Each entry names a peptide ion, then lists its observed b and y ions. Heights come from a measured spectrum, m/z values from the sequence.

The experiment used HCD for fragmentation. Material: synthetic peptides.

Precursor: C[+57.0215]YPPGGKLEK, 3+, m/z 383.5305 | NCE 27
[147.113,10] y1
[287.682,1] y5++
[316.192,1] y6++
[324.101,7] b2
[364.719,42] y7++
[389.239,3] y3
[413.245,100] y8++
[421.154,3] b3
[494.777,1] y9++
[574.356,4] y5
[631.377,12] y6
[728.430,39] y7

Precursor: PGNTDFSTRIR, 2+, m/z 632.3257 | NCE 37
[155.081,44] b2
[175.119,87] y1
[269.124,37] b3
[288.203,15] y2
[370.172,10] b4
[390.230,100] y6++
[444.304,6] y3
[485.199,29] b5
[498.267,15] y8++
[555.289,9] y9++
[583.799,26] y10++
[779.452,39] y6
[894.479,13] y7
[976.448,20] b9
[1089.532,8] b10
[1166.591,14] y10

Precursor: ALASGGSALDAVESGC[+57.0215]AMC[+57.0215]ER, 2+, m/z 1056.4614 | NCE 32
[175.119,11] y1
[185.128,21] b2
[256.166,11] b3
[304.162,5] y2
[343.198,3] b4
[400.219,3] b5
[457.241,3] b6
[464.192,16] y3
[544.273,10] b7
[595.233,13] y4
[615.310,11] b8
[666.270,11] y5
[692.768,2] y12++
[728.394,3] b9
[826.300,11] y6
[843.421,8] b10
[883.322,31] y7
[914.458,3] b11
[928.882,2] y18++
[970.354,66] y8
[1013.526,2] b12
[1099.396,100] y9
[1198.465,54] y10
[1269.502,69] y11
[1384.529,92] y12
[1497.613,58] y13
[1568.650,30] y14
[1655.682,13] y15
[1712.704,12] y16
[1769.725,16] y17
[1856.757,7] y18
[1927.794,4] y19